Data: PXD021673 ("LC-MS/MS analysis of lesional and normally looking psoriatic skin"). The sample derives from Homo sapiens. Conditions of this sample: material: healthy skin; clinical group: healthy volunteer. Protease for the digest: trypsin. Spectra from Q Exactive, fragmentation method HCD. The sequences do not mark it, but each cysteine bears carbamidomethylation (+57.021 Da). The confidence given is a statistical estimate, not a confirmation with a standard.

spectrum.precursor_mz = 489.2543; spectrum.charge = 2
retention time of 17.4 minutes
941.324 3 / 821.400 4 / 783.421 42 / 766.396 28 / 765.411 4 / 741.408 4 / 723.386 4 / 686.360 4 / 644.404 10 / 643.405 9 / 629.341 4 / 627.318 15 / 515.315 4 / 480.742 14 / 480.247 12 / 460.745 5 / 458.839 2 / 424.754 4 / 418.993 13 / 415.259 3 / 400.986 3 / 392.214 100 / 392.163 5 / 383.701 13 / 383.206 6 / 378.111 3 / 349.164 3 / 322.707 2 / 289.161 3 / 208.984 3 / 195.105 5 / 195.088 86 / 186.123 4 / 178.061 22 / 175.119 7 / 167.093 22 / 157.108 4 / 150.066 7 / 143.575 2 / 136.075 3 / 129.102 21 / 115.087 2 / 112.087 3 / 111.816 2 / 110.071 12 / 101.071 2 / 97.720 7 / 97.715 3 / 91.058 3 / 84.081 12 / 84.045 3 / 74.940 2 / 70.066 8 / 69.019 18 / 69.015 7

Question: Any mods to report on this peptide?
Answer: No, none.

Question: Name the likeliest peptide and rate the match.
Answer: GHPGPSRGGR
Est. probability: 0.99
Close rivals: none close

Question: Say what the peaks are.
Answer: 70.066 (immonium P), 110.071 (immonium H), 112.087 (immonium R-NH3), 157.108 (y1-H2O+), 167.093 (a2+), 175.119 (y1+), 195.088 (b2+), 289.161 (y3+), 349.164 (b4+), 383.206 (y8-H2O++), 383.701 (y8-NH3++), 392.214 (y8++), 460.745 (y9++), 480.247 (prec-H2O++), 480.742 (prec-NH3++), 629.341 (y6+), 686.360 (y7+), 765.411 (y8-H2O+), 766.396 (y8-NH3+), 783.421 (y8+)

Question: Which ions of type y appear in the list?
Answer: y1, y3, y6, y7, y8 and y9.

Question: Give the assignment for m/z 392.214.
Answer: The ion y8++ gives the peak at m/z 392.214; it corresponds to the last 8 residues (PGPSRGGR), charge 2+.

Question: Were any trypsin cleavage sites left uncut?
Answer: 1 missed, following R7.

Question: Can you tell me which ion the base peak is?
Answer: m/z 392.214 corresponds to y8++, i.e. the last 8 residues (PGPSRGGR), charge 2+.